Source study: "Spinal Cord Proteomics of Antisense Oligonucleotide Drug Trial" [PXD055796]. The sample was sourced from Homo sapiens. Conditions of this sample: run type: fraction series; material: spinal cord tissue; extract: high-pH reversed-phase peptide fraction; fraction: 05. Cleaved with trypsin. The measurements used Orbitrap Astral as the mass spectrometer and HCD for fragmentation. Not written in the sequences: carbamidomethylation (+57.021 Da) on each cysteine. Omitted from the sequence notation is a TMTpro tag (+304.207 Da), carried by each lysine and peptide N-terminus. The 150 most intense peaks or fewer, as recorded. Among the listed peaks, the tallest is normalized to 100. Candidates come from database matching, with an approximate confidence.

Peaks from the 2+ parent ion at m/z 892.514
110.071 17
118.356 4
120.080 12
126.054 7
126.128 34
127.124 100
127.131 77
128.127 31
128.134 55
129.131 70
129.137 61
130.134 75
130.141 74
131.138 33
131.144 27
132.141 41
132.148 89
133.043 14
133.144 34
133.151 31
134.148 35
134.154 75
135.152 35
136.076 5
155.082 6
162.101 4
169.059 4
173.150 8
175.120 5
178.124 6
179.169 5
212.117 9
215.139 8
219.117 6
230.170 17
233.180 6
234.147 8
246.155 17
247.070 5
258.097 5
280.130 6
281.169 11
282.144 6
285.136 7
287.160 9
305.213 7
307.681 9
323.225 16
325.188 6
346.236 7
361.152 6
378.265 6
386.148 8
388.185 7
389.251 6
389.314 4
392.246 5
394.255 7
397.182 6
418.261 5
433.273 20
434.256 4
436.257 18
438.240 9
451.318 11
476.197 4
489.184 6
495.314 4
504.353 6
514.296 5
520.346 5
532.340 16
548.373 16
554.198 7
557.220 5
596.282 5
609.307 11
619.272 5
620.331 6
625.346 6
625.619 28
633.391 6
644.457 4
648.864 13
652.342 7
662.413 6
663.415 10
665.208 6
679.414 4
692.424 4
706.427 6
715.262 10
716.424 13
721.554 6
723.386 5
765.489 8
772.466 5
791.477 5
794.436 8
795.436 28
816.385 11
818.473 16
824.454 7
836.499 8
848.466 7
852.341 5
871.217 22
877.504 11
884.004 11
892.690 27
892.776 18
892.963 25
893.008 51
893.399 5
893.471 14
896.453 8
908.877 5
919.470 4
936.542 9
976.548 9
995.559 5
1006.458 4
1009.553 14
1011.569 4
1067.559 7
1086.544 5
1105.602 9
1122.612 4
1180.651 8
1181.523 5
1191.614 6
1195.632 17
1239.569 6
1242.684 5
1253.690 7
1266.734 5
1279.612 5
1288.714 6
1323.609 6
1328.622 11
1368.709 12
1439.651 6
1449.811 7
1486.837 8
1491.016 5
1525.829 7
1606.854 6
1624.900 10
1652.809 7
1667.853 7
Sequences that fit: {"QVFDLSQGGPK": "99%"}
PTMs: only the fixed ones
Formula: C68[13C]14H132N16[15N]4O23
Theoretical neutral mass: 1783.0125 Da
Backbone bonds with an ion: 8 of 10
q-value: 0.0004
Taxon: Homo sapiens
Assigned peaks: 451.318 [y1+], 548.373 [y2+], 662.413 [y4+], 877.504 [y6+], 1105.602 [y8+], 433.273 [b1+], 532.340 [b2+], 679.414 [b3+], 794.436 [b4+], 1122.612 [b7+], 976.548 [b6-H2O+], 884.004 [precursor-NH3++], 120.080 [immonium F], 305.213 [tag ion], 126.128 [reporter ion], 127.124 [reporter ion], 127.131 [reporter ion], 128.127 [reporter ion], 128.134 [reporter ion], 129.131 [reporter ion], 129.137 [reporter ion], 130.134 [reporter ion], 130.141 [reporter ion], 131.138 [reporter ion], 131.144 [reporter ion], 132.141 [reporter ion], 132.148 [reporter ion], 133.144 [reporter ion], 133.151 [reporter ion], 134.148 [reporter ion], 134.154 [reporter ion], 135.152 [reporter ion]